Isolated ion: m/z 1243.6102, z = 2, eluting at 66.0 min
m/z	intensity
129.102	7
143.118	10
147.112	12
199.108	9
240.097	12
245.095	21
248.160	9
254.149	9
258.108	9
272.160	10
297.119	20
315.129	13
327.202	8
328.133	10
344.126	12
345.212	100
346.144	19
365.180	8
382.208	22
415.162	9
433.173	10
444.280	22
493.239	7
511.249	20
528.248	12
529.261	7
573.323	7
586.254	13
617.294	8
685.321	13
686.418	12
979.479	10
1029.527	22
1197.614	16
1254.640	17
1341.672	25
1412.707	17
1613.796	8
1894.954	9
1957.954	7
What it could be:
1. EQGITPM(ox)TSLASGPAPMDLEVPTK (confidence 99%)
Chemical formula: C106H176N26O38S2
Monoisotopic mass: 2485.2080 Da
Error: -0.9 ppm
Share of listed intensity explained: 85%
Peak annotations: {"129.10": "y1-H2O+", "147.11": "y1+", "199.11": "TP internal", "240.10": "b2-H2O+", "245.10": "PM(ox) internal", "248.16": "y2+", "254.15": "GIT-H2O internal", "258.11": "b2+", "272.16": "GIT internal", "297.12": "b3-H2O+", "315.13": "b3+", "327.20": "y3-H2O+", "328.13": "TPM(ox)-H2O internal", "344.13": "PMD internal", "345.21": "y3+", "346.14": "TPM(ox) internal", "415.16": "APMD internal", "433.17": "PM(ox)TS internal", "444.28": "y4+", "511.25": "b5-H2O+", "529.26": "b5+", "573.32": "y5+", "586.25": "PMDLE internal", "617.29": "PM(ox)TSLA internal", "685.32": "PMDLEV internal", "979.48": "y19++", "1029.53": "y9+", "1197.61": "y11+", "1254.64": "y12+", "1341.67": "y13+", "1412.71": "y14+", "1957.95": "y19+"}

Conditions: The sample was sourced from Drosophila melanogaster. Proteins were subjected to digestion with trypsin. Run on Q Exactive, fragmented with HCD.